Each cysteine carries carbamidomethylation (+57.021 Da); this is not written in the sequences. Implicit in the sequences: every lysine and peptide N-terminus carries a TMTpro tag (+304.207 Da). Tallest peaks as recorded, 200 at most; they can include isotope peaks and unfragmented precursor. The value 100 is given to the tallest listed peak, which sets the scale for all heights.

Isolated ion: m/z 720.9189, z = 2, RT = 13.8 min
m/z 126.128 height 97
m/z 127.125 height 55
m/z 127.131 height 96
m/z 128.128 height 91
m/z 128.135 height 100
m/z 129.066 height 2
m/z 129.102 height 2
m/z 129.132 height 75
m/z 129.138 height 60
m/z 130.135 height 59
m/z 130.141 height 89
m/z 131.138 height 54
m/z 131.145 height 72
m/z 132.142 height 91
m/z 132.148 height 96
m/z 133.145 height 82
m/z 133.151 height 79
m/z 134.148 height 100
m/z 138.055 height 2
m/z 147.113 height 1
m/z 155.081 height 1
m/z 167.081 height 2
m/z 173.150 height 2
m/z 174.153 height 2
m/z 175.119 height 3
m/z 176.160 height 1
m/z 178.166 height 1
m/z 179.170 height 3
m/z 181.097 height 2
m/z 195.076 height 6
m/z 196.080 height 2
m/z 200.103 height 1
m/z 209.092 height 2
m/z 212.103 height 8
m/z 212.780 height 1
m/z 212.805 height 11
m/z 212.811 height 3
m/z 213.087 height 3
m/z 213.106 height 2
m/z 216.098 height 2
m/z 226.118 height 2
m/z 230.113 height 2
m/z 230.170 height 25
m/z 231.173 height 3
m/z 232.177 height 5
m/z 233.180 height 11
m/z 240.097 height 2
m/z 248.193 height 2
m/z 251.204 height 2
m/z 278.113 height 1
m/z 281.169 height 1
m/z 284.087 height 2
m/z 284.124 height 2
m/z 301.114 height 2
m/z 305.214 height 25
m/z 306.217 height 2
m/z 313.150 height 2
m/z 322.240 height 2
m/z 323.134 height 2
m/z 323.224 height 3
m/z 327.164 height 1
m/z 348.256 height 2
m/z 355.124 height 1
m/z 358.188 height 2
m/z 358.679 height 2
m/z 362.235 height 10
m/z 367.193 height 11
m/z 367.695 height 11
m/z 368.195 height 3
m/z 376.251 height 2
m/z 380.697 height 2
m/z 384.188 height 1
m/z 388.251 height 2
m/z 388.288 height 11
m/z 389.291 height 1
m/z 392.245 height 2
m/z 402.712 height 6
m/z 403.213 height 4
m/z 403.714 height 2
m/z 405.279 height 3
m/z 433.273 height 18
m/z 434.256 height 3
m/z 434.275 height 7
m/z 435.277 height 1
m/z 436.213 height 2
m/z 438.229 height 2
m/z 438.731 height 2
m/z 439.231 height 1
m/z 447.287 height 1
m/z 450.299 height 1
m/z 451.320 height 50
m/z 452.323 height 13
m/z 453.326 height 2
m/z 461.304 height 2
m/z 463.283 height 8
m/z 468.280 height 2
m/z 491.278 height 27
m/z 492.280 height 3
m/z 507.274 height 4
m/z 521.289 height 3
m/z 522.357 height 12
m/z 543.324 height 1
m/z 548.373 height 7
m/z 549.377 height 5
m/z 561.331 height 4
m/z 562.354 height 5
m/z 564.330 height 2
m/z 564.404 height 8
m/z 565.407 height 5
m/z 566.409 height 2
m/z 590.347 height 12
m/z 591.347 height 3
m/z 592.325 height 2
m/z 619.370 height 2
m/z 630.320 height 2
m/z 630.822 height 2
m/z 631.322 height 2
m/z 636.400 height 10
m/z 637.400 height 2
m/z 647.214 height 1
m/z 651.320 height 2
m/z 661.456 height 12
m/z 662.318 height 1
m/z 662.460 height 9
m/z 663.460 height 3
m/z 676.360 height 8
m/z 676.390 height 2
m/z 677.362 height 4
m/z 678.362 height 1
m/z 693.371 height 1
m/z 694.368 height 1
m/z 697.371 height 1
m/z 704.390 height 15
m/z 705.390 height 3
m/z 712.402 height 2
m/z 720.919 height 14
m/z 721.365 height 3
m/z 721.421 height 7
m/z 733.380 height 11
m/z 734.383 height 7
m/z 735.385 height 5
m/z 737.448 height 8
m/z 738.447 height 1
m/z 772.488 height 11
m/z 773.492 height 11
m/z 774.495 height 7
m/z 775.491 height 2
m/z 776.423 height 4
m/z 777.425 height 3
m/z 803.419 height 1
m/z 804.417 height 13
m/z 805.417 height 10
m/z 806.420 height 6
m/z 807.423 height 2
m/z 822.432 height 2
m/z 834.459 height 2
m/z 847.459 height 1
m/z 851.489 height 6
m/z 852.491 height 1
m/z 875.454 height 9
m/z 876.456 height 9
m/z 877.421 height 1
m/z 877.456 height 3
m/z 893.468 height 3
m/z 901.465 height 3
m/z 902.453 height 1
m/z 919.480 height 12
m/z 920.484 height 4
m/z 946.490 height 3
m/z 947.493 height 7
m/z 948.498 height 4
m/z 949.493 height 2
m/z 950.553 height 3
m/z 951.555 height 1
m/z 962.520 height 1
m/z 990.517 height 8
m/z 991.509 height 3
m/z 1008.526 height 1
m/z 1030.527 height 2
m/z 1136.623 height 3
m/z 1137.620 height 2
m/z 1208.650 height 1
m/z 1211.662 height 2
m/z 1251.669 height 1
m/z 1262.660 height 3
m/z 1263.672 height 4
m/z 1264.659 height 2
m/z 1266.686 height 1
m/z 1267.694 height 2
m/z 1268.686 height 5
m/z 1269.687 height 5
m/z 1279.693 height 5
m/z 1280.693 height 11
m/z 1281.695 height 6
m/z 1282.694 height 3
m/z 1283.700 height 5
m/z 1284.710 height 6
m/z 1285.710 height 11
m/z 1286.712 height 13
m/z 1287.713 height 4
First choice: GEVNTNAK - high
Modifications: only the fixed ones | Calculated monoisotopic mass: 1439.8229 Da | Intensity explained: 73% | Bond coverage: 7 of 7 | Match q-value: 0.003 | From protein: Galectin (Lgals8, A0A8I6AHL3) | Location: 212-219 | Taxon: Rattus norvegicus | Order not shown by the fragments: none
Assignments: y1 451.320, y2 522.357, y3 636.400, y4 737.448, y5 851.489, y6 950.553, b1 362.235, b2 491.278, b3 590.347, b4 704.390, b6 919.480, b7 990.517, y3-NH3 619.370, y5-NH3 834.459, b6-H2O 901.465, b6-NH3 902.453, a2 463.283, a3 562.354, a4 676.390, a7 962.520, precursor-NH3++ 712.402, precursor++ 720.919, whole tag 305.214, tag reporter 126.128, tag reporter 127.125, tag reporter 127.131, tag reporter 128.128, tag reporter 128.135, tag reporter 129.132, tag reporter 129.138, tag reporter 130.135, tag reporter 130.141, tag reporter 131.138, tag reporter 131.145, tag reporter 132.142, tag reporter 132.148, tag reporter 133.145, tag reporter 133.151, tag reporter 134.148, whole tag isotope 306.217, y1 isotope 452.323, y1 2nd isotope 453.326, b2 isotope 492.280, b3 isotope 591.347, y3 isotope 637.400, b4 isotope 705.390, precursor++ isotope 721.421, y4 isotope 738.447, y5 isotope 852.491, b6 isotope 920.484, y6 isotope 951.555

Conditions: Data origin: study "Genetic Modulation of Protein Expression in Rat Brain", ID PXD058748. Sampled organism(s): Rattus norvegicus. Sample details: material: whole brain. Digestion: trypsin. The fragmentation method was HCD, and the measurements were made on Orbitrap Fusion.